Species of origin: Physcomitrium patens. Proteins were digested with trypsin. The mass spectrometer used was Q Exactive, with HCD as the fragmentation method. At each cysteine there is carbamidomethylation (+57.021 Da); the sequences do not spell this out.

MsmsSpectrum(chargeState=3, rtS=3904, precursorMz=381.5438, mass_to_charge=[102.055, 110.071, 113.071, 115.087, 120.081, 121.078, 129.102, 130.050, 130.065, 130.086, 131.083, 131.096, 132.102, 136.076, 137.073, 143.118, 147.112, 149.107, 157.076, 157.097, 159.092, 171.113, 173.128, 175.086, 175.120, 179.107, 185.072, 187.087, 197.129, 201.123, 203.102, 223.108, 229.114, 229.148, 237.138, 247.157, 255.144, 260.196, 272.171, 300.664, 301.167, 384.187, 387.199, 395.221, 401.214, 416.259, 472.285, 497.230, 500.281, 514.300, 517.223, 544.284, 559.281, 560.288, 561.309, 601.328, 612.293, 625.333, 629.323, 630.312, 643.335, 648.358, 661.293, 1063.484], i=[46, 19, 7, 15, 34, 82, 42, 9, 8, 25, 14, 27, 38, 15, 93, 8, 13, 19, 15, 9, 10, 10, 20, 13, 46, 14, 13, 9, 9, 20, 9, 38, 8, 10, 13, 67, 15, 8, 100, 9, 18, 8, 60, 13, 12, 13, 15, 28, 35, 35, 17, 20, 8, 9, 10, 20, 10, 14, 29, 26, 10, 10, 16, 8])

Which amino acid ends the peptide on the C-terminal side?
R, that is, arginine.

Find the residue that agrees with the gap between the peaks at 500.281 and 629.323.
A gap of 129.042 fits glutamate (E), residue mass 129.043.

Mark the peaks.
[(175.120, "y1"), (272.171, "y2"), (401.214, "y3"), (514.300, "y4"), (643.335, "y5"), (387.199, "b3"), (500.281, "b4"), (629.323, "b5"), (255.144, "y2-NH3"), (384.187, "y3-NH3"), (625.333, "y5-H2O"), (612.293, "b5-NH3"), (472.285, "a4"), (601.328, "a5"), (102.055, "Imm-E")]

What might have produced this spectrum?
- RTELELEPR - very strong, 99%